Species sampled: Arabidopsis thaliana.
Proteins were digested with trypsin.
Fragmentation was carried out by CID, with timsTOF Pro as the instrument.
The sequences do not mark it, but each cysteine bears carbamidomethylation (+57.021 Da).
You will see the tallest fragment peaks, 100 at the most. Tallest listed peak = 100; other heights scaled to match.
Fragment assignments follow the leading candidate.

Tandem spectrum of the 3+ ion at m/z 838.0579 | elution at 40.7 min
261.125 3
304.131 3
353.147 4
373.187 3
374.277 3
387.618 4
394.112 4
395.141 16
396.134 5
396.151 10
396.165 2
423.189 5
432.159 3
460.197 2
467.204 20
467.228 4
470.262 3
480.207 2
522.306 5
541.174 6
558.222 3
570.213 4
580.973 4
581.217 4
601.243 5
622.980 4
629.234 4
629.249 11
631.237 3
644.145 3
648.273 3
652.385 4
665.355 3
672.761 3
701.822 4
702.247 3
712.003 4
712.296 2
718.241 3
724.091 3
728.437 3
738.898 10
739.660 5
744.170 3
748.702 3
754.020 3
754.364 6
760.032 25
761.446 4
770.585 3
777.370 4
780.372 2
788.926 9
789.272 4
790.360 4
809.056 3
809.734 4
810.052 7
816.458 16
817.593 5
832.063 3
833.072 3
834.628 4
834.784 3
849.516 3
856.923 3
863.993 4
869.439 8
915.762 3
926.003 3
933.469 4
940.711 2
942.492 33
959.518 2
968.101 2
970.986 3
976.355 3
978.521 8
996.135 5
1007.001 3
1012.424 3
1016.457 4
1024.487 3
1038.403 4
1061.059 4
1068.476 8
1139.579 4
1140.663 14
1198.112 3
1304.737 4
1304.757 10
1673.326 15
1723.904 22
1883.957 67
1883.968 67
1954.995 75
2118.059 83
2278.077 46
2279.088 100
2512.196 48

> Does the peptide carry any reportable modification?
Modifications to report: none.

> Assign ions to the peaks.
374.277 [y3+], 395.141 [b3+], 522.306 [y9++], 629.234 [b5+], 760.032 [y19+++], 788.926 [y14++], 789.272 [b6+], 809.056 [y20+++], 816.458 [y7+], 832.063 [p-H2O+++], 933.469 [y16-H2O++], 1012.424 [b17++], 1140.663 [y10+], 1723.904 [y15+], 1883.957 [y16+], 1954.995 [y17+], 2118.059 [y18+], 2278.077 [y19+], 2279.088 [y19+ iso1]

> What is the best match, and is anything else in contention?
{"SFCYACFTGDYPVKPTEDKVK": "99%"}